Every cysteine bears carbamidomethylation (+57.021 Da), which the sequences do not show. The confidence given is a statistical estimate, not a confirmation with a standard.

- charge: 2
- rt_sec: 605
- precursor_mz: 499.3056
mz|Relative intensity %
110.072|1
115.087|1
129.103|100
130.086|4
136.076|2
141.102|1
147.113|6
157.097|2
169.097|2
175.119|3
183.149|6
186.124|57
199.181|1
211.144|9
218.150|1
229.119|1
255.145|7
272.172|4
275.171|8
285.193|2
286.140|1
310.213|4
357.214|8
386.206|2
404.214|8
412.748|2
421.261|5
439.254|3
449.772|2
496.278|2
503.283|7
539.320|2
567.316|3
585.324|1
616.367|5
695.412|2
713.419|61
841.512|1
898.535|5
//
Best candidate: VGKPLVEGAK
Confidence in the match: 0.99
Close rivals: nothing close
PTMs: none; Elemental formula: C45H80N12O13; Mass error: -0.1 ppm; Explained intensity: 93%; Backbone bonds with an ion: 9 of 9
Ion assignments:
a2 129.103
y1-NH3 130.086
y1 147.113
b2 157.097
int. PL-CO 183.149
int. GK 186.124
int. PL 211.144
y2 218.150
int. VE 229.119
y3 275.171
b3 285.193
int. VEG 286.140
int. PLV 310.213
y7^2 357.214
y4-H2O 386.206
y4 404.214
y8-NH3^2 412.748
y8^2 421.261
int. PLVE 439.254
y9^2 449.772
int. PLVEG 496.278
y5 503.283
int. PLVEGA 567.316
y6 616.367
y7-H2O 695.412
y7 713.419
y8 841.512
y9 898.535

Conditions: For digestion, trypsin was used. Run on Q Exactive HF, fragmented with HCD.